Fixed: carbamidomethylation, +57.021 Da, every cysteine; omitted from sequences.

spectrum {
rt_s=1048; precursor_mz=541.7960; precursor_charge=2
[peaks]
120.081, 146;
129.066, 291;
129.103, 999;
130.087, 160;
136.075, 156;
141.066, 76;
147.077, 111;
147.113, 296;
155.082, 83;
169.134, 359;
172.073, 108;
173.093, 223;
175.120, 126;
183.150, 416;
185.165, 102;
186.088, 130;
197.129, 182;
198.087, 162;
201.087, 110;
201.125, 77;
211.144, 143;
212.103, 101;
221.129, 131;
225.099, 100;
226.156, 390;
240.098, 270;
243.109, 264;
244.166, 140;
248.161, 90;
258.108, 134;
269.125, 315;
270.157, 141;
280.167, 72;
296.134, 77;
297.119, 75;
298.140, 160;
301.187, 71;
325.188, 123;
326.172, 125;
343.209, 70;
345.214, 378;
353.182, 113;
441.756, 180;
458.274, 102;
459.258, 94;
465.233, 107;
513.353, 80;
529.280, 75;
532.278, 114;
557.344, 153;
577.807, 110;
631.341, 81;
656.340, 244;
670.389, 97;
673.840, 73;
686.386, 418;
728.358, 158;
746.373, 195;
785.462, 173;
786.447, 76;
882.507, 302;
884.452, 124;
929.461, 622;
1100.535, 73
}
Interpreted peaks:
ion	m/z
y6	686.386
y8	882.507
a2	173.093
y8^2+	441.756
y7	785.462
b3	298.140
y5	557.344
y2-18	270.157
y1	175.120
b2	201.087
y4	458.274
What it could be:
1. AEPVEVVAP(+15.99)R: 0.60

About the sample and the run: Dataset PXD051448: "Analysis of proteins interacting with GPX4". The specimen is from Homo sapiens. Proteins were cut into peptides with trypsin. Acquisition: HCD on LTQ Orbitrap.